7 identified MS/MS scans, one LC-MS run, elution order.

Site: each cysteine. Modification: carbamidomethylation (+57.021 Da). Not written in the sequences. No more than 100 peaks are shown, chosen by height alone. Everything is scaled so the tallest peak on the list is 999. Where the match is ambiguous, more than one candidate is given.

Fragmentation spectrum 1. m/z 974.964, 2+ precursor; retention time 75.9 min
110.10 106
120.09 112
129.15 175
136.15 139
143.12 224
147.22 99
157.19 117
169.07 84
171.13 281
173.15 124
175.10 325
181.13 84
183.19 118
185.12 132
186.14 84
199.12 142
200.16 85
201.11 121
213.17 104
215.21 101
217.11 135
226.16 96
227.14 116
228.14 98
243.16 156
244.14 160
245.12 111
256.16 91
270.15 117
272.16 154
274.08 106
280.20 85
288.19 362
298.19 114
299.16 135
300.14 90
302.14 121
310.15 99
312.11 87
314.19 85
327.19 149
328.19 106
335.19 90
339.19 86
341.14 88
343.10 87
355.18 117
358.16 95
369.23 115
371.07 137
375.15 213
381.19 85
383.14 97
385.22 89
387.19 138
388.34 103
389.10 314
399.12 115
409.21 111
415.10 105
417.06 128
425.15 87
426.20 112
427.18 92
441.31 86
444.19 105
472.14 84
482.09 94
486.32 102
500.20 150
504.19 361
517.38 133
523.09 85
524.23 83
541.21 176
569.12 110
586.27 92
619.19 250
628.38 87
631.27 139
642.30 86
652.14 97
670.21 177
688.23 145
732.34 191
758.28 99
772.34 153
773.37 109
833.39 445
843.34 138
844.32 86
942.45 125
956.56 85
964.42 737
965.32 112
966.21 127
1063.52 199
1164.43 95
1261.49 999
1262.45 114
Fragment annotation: y1 at 175.10, y2 at 288.19, y3 at 375.15, y4 at 504.19, y5 at 619.19, y6 at 732.34, y7 at 833.39, y8 at 964.42, y9 at 1063.52, y10 at 1164.43, y11 at 1261.49, y11^2+ at 631.27, b2 at 171.13, b3 at 272.16, b4 at 387.19, b5 at 444.19, b7 at 688.23, y2-H2O at 270.15, y3-NH3 at 358.16, b5-H2O at 426.20, b6-H2O at 541.21, b7-H2O at 670.21, a2 at 143.12, a3 at 244.14, y8 13C at 965.32, y11 13C at 1262.45
Peptide candidates:
1. GLTDGDEPTVMTLDESLR (near certain, 99%)
Elemental formula: C80H133N21O33S | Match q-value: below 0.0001

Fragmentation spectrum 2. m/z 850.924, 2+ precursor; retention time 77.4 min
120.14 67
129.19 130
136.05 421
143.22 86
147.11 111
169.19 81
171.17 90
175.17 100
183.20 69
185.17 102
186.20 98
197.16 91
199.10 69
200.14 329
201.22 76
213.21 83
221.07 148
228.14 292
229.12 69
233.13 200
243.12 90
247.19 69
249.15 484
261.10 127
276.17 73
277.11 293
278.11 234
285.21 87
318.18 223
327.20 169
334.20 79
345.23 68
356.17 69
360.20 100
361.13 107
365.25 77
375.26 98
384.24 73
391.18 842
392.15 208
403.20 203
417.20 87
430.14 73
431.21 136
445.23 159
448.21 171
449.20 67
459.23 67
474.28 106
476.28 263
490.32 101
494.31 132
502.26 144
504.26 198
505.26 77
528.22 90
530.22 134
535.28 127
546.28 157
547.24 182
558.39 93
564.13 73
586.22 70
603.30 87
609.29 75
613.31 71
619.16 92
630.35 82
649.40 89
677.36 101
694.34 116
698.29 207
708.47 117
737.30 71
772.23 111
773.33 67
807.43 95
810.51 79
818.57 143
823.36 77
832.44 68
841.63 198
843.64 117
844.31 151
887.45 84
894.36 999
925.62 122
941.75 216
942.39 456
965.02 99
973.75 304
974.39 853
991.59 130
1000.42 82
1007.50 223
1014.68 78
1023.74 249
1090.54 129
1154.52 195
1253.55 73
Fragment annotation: y1 at 147.11, y2 at 276.17, y3 at 375.26, y4 at 535.28, y5 at 698.29, y7 at 894.36, y8 at 1007.50, y8^2+ at 504.26, y9 at 1154.52, y10 at 1253.55, b2 at 221.07, b3 at 334.20, b4 at 448.21, b5 at 547.24, b6 at 694.34, b7 at 807.43, b4-H2O at 430.14, b4-NH3 at 431.21, b5-NH3 at 530.22, b6-NH3 at 677.36, b8-NH3 at 887.45, b4 13C at 449.20
Peptide candidates:
1. YGLNVM[Oxidation]IPVYCVEK (near certain, 99%)
Elemental formula: C77H121N17O22S2 | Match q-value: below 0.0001

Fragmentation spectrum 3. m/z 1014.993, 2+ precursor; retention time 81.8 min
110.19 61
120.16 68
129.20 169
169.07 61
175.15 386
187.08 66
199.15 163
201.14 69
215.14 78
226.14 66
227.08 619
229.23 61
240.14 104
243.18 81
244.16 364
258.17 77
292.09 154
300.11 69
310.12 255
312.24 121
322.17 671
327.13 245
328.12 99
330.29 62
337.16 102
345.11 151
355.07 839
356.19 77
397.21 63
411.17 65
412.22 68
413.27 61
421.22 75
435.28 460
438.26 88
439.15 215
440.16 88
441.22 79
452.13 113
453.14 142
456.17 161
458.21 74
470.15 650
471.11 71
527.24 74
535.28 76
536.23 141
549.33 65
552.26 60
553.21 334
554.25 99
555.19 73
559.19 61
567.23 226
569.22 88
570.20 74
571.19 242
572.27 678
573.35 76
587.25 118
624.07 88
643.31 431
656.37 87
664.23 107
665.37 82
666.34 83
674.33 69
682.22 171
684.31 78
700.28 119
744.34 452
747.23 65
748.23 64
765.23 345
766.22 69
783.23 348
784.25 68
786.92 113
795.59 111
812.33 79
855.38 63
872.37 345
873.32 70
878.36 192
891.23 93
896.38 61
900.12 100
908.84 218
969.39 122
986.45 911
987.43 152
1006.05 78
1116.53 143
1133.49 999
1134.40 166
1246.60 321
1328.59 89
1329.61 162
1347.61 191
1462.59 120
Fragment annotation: y1 at 175.15, y2 at 322.17, y3 at 435.28, y4 at 572.27, y5 at 643.31, y6 at 744.34, y7 at 872.37, y8 at 986.45, y9 at 1133.49, y10 at 1246.60, y10^2+ at 624.07, y11 at 1347.61, y11^2+ at 674.33, y12 at 1462.59, y15^2+ at 908.84, b3 at 310.12, b4 at 439.15, b5 at 567.23, b6 at 682.22, b7 at 783.23, b8 at 896.38, y7-NH3 at 855.38, y8-NH3 at 969.39, y9-NH3 at 1116.53, y11-H2O at 1329.61, b3-H2O at 292.09, b4-H2O at 421.22, b6-H2O at 664.23, b7-H2O at 765.23, b8-H2O at 878.36, a4 at 411.17, precursor-H2O^2+ at 1006.05, immonium F at 120.16, b4 13C at 440.16, y4 13C at 573.35, b7 13C at 784.25, y7 13C at 873.32, y8 13C at 987.43, y9 13C at 1134.40
Peptide candidates:
1. [Gln->pyro-Glu]-QTPEQDTLFNQTAHIFR (near certain, 99%)
Elemental formula: C90H133N25O29 | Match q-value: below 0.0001

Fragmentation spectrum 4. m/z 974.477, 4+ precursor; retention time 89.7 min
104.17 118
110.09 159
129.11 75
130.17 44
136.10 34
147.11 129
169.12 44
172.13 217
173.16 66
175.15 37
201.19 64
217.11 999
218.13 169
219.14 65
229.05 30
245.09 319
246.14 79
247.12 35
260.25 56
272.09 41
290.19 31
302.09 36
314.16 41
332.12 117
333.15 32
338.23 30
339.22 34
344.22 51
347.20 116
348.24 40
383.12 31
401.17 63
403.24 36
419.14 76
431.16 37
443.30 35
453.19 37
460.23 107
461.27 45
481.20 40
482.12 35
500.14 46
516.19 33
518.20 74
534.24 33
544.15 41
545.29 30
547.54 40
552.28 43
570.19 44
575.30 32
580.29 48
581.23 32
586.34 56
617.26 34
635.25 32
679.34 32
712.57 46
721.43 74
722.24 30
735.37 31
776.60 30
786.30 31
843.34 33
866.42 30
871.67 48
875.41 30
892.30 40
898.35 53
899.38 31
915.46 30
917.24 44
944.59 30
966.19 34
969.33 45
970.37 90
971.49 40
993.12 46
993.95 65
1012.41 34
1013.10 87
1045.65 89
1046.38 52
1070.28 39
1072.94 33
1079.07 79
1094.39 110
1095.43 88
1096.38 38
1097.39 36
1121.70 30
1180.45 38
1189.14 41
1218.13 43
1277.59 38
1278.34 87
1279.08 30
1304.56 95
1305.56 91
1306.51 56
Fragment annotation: y1 at 147.11, y2 at 260.25, y3 at 347.20, y4 at 460.23, y5 at 575.30, y6 at 735.37, y7 at 898.35, y9 at 1094.39, y11 at 1304.56, y18^2+ at 1072.94, y23^2+ at 1277.59, b2 at 245.09, b3 at 332.12, b4 at 419.14, b5 at 534.24, b10 at 1046.38, y1-H2O at 129.11, b4-H2O at 401.17, b5-H2O at 516.19, b8-H2O at 843.34, a2 at 217.11, immonium H at 110.09, immonium Y at 136.10, y4 13C at 461.27, y7 13C at 899.38, y9 13C at 1095.43, y11 13C at 1305.56
Peptide candidates:
1. MLSSDEVVNATGHPVGGVCPFGLEHPLPVYCDISLK (near certain, 99%)
Elemental formula: C172H268N44O53S3 | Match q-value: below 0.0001

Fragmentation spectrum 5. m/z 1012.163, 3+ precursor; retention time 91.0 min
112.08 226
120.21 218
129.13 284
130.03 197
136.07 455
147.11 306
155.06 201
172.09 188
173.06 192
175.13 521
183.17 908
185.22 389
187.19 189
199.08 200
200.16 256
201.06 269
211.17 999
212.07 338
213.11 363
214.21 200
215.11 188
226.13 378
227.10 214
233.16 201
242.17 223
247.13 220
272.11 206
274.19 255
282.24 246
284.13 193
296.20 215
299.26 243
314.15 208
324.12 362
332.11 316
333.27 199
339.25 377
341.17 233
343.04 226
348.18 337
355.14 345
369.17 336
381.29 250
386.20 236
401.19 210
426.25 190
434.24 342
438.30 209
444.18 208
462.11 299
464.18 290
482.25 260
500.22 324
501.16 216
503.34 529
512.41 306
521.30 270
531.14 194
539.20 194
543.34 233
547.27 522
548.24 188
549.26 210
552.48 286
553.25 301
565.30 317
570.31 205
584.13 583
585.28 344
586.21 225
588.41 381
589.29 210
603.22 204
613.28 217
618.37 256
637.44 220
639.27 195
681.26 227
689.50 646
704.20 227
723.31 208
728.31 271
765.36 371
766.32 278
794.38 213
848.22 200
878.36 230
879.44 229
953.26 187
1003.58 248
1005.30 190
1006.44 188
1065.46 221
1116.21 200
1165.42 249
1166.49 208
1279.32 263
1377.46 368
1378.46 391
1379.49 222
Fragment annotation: y1 at 175.13, y2 at 274.19, y3 at 434.24, y4 at 547.27, y5 at 618.37, y6 at 765.36, y12 at 1377.46, y12^2+ at 689.50, b6 at 639.27, b13^2+ at 728.31, y7 or b16^2+ at 878.36, immonium Y at 136.07, y4 13C at 548.24, y12 13C at 1378.46
Peptide candidates:
1. VAPQENDPIQTVYTTPDTGEIFALCVR (very likely, 90%)
Elemental formula: C133H208N34O45S | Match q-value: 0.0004

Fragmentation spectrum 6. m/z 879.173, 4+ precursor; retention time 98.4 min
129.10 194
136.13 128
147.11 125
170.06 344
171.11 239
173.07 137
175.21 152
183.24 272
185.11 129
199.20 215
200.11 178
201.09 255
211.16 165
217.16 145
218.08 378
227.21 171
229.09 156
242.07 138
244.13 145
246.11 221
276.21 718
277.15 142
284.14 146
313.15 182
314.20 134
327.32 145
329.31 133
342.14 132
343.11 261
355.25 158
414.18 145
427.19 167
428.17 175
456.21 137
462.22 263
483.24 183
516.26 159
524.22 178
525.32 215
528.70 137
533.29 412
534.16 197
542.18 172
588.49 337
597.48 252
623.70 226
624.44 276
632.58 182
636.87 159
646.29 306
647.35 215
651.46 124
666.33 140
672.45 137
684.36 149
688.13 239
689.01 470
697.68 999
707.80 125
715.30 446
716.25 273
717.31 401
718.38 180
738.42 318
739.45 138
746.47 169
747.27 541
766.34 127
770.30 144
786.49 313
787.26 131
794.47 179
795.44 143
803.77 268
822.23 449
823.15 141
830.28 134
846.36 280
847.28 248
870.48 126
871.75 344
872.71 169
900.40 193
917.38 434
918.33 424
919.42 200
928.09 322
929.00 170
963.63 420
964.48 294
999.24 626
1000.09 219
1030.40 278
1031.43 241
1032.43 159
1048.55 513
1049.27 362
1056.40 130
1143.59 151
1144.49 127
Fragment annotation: y1 at 175.21, y2 at 276.21, y6 at 715.30, y8 at 900.40, y17^2+ at 963.63, y18^2+ at 999.24, y19^2+ at 1048.55, b2 at 246.11, b3 at 343.11, b4 at 456.21, b8 at 770.30, a2 at 218.08
Peptide candidates:
1. NMPIGSGLGSSACSVVAALVAMNEHCGKPLNDTR (very likely, 90%)
Elemental formula: C144H241N45O49S4 | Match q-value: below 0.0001

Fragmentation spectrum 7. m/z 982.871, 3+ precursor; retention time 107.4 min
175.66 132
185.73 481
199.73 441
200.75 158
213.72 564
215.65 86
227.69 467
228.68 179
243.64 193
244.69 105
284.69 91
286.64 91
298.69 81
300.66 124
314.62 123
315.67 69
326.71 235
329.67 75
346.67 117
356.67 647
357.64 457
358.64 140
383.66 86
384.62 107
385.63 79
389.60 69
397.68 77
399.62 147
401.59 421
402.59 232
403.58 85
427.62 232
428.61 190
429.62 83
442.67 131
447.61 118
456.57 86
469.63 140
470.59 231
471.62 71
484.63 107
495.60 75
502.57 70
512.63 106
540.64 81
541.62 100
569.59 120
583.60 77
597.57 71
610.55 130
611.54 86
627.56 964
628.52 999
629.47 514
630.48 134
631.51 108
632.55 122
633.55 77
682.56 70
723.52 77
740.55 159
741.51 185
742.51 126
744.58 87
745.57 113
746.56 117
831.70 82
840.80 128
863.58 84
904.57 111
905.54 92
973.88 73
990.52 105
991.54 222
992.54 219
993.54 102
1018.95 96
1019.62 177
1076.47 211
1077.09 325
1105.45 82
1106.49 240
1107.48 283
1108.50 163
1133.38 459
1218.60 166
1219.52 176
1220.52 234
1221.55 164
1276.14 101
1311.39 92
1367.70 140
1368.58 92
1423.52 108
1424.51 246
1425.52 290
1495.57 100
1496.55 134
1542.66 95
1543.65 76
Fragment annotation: y9 at 863.58, y14^2+ at 723.52, y15 at 1542.66, y16^2+ at 840.80, y17^2+ at 904.57, y20^2+ at 1018.95, y21^2+ at 1076.47, y22^2+ at 1133.38, y24^2+ at 1218.60, y25^2+ at 1276.14, y26^2+ at 1311.39, y27^2+ at 1367.70, b7 at 682.56, y15 13C at 1543.65
Peptide candidates:
1. LVLADGLIDASAQHPQLIIDMATLTGAAK (near certain, 99%)
Elemental formula: C130H220N34O41S | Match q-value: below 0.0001

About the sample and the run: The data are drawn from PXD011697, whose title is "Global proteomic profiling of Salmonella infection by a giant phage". The biological source of the sample is Salmonella phage SPN3US. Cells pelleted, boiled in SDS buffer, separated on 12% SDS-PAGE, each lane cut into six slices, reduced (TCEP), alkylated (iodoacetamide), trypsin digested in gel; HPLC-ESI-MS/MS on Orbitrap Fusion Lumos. Experimental condition: material: cells; medium: M9CA medium with glucose. The sample was digested using trypsin. Mass spectrometer used: Orbitrap Fusion Lumos. Expect fragment mass errors of up to 0.5 m/z.